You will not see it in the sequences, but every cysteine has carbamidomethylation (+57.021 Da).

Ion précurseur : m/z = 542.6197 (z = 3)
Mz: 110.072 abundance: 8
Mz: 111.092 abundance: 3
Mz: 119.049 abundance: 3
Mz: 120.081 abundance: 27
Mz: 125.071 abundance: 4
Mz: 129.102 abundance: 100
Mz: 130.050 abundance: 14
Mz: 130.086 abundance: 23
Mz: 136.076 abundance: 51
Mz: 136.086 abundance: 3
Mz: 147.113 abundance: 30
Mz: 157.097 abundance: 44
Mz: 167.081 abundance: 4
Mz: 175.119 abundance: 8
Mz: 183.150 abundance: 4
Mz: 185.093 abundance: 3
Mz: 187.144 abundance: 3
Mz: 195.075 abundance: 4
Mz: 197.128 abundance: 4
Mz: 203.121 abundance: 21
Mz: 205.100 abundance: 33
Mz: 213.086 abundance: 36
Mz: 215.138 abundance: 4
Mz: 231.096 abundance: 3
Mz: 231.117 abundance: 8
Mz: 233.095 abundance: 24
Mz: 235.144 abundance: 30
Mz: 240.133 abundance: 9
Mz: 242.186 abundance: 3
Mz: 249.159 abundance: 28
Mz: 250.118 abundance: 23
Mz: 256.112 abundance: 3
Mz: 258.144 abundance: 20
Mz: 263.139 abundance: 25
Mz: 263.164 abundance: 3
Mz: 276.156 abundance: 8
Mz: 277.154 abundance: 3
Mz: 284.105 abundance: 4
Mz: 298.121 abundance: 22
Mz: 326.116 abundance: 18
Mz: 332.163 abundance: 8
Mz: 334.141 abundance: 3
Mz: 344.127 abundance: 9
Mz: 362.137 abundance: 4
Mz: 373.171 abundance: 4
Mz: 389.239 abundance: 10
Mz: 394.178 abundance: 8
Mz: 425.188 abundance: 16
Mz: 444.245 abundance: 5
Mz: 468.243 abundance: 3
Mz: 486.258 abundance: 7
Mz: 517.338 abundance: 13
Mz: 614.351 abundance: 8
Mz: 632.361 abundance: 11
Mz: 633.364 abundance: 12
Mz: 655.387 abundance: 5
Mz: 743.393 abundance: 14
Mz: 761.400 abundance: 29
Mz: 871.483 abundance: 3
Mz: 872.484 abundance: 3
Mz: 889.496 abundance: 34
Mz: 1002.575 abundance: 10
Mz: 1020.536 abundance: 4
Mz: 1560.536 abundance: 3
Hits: {"(+42.01)-STMVYIKEDKLEK": "confident, 99%"}
PTMs: acetylation on the N-terminus | Matched intensity: 52% | Bonds covered: 11 of 12 | Species: Homo sapiens | Precursor neutral mass: 1624.837 Da
Ion assignments: y1-H2O = 129.102; b1 = 130.050; y1-NH3 = 130.086; imm(Y) = 136.076; y1 = 147.113; b2-H2O = 213.086; b2 = 231.096; y2-H2O = 258.144; y2 = 276.156; int. TMV = 332.163; a3 = 334.141; b3-H2O = 344.127; b3 = 362.137; int. KED = 373.171; y3 = 389.239; int. MVY = 394.178; int. IKED = 486.258; y4 = 517.338; y5-H2O = 614.351; y5 = 632.361; y6-H2O = 743.393; y6 = 761.400; y7-H2O = 871.483; y7 = 889.496; y8 = 1002.575

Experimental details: Source organism: Homo sapiens. The method of fragmentation was HCD.